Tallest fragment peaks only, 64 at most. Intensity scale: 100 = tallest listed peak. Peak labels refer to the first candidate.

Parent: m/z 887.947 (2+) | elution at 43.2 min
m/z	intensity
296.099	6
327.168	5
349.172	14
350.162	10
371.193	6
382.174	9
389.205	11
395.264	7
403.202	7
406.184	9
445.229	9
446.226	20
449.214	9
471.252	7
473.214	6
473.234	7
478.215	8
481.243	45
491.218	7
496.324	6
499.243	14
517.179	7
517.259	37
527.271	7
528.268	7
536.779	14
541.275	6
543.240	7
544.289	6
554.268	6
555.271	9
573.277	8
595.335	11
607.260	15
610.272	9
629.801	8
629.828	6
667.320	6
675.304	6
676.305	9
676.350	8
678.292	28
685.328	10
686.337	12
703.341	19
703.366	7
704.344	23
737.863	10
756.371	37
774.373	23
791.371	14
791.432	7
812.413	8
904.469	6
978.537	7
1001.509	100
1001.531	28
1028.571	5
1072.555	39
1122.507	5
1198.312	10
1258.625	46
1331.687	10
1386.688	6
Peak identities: y3 = 349.172 | y4 = 478.215 | y5 = 607.260 | y6 = 678.292 | y7 = 791.371 | y8 = 904.469 | y9 = 1001.509 | y10 = 1072.555 | y10++ = 536.779 | y11 = 1258.625 | y11++ = 629.828 | y13 = 1386.688 | b4 = 389.205 | b5 = 446.226 | b6 = 517.259 | b7 = 703.341 | b8 = 774.373 | y10-NH3++ = 528.268 | b4-H2O = 371.193 | b6-H2O = 499.243 | b7-H2O = 685.328 | b8-H2O = 756.371 | internal APLI = 395.264
Candidates:
1. TTVSGAWAPLIAEESDK | 0.99
PTMs: none; Elemental formula: C78H123N19O28; Calculated monoisotopic mass: 1773.8785 Da; Cleavages seen: 11 of 16

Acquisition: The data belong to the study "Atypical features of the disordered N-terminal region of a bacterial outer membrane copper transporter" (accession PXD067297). Sample species: Caulobacter vibrioides NA1000. The sample: strain: NA1000; medium: PYE. Enzymatic digestion was performed using trypsin. Source instrument: timsTOF Pro.